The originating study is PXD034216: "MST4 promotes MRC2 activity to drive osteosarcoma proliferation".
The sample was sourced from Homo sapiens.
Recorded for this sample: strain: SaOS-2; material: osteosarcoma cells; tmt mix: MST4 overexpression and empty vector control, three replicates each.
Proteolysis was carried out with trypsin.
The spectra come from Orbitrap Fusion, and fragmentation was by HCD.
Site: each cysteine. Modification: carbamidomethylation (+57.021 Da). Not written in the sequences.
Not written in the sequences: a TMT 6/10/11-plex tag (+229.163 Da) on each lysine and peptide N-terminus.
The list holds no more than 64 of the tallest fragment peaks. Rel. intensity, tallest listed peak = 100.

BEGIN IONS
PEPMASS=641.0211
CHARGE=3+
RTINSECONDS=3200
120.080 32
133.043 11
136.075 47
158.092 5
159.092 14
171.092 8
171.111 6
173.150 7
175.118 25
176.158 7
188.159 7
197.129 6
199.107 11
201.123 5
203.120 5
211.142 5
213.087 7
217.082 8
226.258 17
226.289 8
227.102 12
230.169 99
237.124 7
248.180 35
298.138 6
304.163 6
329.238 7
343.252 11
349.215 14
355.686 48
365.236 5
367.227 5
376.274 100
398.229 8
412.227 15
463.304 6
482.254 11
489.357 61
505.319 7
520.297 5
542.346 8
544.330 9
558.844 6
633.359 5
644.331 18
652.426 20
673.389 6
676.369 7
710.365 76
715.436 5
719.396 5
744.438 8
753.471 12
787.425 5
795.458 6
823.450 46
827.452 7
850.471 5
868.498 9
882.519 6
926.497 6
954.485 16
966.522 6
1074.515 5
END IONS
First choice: HDLDLMVDTYIK
Posterior probability: 99%
Next best: none
Mods: only the fixed ones; Formula: C81[13C]8H143N17[15N]2O25S; Calculated mass: 1920.0432 Da; Precursor mass error: -0.9 ppm; Bonds covered: 10 of 11; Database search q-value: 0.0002; Protein: 52 kDa repressor of the inhibitor of the protein kinase (THAP12, O43422); Residues the ladder does not order: L3-D4
Annotation: 136.075 (Y immonium), 217.082 (int DT), 230.169 (tag ion), 355.686 (b4^2), 367.227 (b1), 376.274 (y1), 412.227 (b5^2), 482.254 (b2), 489.357 (y2), 652.426 (y3), 710.365 (b4), 753.471 (y4), 795.458 (a5), 823.450 (b5), 868.498 (y5), 926.497 (a6), 954.485 (b6)